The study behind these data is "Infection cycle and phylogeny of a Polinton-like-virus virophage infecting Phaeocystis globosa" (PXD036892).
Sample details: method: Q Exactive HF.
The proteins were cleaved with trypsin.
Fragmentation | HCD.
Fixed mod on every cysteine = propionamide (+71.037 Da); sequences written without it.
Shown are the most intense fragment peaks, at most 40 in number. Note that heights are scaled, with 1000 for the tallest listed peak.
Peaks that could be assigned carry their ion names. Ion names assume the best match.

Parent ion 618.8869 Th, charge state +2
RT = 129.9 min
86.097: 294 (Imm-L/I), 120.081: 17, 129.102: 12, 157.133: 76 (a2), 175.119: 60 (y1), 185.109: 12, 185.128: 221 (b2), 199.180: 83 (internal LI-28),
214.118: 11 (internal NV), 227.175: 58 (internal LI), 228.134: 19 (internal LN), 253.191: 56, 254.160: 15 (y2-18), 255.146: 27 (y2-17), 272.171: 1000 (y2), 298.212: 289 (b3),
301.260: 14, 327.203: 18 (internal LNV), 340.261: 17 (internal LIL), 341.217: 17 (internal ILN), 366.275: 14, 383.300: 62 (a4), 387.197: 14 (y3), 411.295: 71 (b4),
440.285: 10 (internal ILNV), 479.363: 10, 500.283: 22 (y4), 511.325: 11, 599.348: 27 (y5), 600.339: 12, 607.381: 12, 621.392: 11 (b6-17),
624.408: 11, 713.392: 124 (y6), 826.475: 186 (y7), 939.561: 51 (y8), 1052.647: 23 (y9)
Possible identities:
#1 LALILNVIDPR | confident
Elemental formula: C57H101N15O15 | Calculated monoisotopic mass: 1235.7602 Da | Precursor error: -0.7 ppm | Explained intensity: 94% | Order not shown by the fragments: L1-A2